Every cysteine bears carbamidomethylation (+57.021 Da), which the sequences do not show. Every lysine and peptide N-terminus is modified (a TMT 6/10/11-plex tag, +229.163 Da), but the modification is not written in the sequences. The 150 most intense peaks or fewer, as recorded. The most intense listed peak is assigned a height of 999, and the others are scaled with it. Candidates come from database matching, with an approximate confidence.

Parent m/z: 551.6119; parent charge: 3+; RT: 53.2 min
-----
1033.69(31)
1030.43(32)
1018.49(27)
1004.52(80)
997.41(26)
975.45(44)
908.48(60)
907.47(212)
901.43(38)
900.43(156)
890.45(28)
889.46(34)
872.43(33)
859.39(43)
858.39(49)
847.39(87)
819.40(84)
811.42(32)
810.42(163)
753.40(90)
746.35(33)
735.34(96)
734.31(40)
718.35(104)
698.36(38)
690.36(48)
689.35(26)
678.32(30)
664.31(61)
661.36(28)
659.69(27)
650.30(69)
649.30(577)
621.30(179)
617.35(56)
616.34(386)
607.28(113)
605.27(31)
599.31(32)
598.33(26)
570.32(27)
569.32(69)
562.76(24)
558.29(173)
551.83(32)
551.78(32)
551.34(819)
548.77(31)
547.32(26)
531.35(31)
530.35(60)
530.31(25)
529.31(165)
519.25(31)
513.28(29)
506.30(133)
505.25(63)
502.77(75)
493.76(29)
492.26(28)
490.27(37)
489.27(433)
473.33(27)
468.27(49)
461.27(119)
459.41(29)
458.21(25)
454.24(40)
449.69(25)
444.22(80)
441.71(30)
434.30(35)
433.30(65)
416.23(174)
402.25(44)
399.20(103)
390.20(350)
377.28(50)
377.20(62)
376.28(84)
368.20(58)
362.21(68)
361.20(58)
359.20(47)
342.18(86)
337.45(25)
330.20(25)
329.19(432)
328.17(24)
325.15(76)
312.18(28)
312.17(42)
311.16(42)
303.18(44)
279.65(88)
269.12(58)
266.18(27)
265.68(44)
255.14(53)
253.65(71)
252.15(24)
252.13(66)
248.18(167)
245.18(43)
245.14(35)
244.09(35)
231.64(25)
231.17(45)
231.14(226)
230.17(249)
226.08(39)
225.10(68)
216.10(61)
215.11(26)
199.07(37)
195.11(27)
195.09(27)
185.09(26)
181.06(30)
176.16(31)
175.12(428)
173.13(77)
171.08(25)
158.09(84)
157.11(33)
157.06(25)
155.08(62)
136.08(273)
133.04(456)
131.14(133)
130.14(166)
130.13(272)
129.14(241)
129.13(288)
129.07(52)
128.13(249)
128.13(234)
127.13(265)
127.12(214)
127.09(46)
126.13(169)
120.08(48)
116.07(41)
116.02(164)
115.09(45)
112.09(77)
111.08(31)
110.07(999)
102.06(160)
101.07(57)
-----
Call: CVCPPGHSLGPSR, probability 99%
PTMs: only the fixed ones
Elemental formula: C66[13C]4H114N21[15N]O20S2
Monoisotopic mass: 1651.8126 Da
Mass error: +0.8 ppm
Explained intensity: 61%
Cleavages seen: 11 of 12
Precursor neutral mass: 1651.814 Da
Peak identities:
- 110.07: imm(H)
- 649.30: b3
- 133.04: imm(C(cam))
- 489.27: b2
- 175.12: y1
- 616.34: y6
- 390.20: b1
- 129.13: reporter
- 130.13: reporter
- 127.13: reporter
- 128.13: reporter
- 230.17: intact tag
- 129.14: reporter
- 128.13: reporter
- 127.12: reporter
- 907.47: y9
- 621.30: a3
- 416.23: y4
- 126.13: reporter
- 130.14: reporter
- 529.31: y5
- 810.42: y8
- 900.43: b6
- 131.14: reporter
- 461.27: a2
- 718.35: a4
- 399.20: y4-NH3
- 753.40: y7
- 342.18: y3-NH3
- 158.09: y1-NH3
- 1004.52: y10
- 112.09: imm(R-NH3)
- 502.77: y10^2+
- 650.30: b3 isotope
- 225.10: HS internal
- 362.21: a1
- 252.13: PPG internal
- 155.08: PG internal
- 377.20: y7^2+
- 908.48: y9 isotope
- 368.20: y7-H2O^2+
- 617.35: y6 isotope
- 359.20: y3
- 127.09: PG-CO internal
- 231.17: intact tag isotope
- 454.24: y9^2+
- 901.43: b6 isotope
- 490.27: b2 isotope
- 889.46: y9-H2O
- 746.35: b4
- 157.11: y1-H2O
- 872.43: a6
- 599.31: y6-NH3
- 811.42: y8 isotope
- 111.08: imm(H) isotope
- 519.25: b7^2+
- 493.76: y10-H2O^2+
- 890.45: y9-NH3
- 195.11: PP internal
- 195.09: GH internal
- 185.09: PS internal
- 598.33: y6-H2O
- 530.31: y5 isotope
- 562.76: b8^2+

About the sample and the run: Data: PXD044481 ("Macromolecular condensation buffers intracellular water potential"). The biological material was derived from Mus musculus. The sample: material: primary lung fibroblasts; tmt channels: control, hypoosmotic, hyperosmotic, low temperature, high temperature (duplicates) mixed in one run. Protein cleavage by trypsin. The measurements used Q Exactive as the mass spectrometer and HCD for fragmentation.